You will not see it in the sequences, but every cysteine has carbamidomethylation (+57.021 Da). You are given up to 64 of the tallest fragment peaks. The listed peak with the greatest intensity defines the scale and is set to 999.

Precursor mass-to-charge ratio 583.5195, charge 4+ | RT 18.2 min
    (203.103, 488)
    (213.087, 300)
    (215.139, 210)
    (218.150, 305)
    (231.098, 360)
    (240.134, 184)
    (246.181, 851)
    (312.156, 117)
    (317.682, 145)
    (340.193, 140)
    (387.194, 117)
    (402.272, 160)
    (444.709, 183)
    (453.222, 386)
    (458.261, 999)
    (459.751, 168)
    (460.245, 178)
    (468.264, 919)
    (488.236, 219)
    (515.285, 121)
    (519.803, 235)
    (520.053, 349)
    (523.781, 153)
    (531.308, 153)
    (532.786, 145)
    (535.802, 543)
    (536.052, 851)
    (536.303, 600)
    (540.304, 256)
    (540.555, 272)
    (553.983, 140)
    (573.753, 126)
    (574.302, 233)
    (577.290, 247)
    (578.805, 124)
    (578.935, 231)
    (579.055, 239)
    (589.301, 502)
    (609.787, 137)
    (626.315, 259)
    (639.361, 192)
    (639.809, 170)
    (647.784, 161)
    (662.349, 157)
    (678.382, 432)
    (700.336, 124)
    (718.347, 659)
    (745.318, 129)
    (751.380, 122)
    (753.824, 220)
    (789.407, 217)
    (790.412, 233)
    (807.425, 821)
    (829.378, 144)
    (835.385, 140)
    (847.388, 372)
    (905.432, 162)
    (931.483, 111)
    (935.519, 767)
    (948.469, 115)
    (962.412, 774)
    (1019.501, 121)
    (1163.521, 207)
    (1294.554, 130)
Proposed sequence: EEVDHISNETEEHEHVLER
Conf.: low, 60%
Precursor neutral mass: 2330.049 Da
Ions assigned: 231.098 (a2), 460.245 (y7++), 639.809 (y10++)
Probable second peptide in the scan: TEKEFEALAK (2+), giving 218.150 (y2), 402.272 (y4), 488.236 (b4), 678.382 (y6), 807.425 (y7), 835.385 (b7), 935.519 (y8), 948.469 (b8), 1019.501 (b9)

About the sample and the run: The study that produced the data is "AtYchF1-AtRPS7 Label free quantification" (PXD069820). Source organism: Arabidopsis thaliana. Label-free proteomics of Arabidopsis seedlings overexpressing AtYchF1 or AtRPS7 in their respective knockdown mutant backgrounds. Lines expressing interaction-deficient mutant forms are included to assess the functional significance of the YchF1–RPS7 interaction, with Columbia wild type as a control. Recorded for this sample: material: whole seedlings; time: 11 days old. Cleaved with trypsin. Setup: Orbitrap Fusion Lumos, HCD.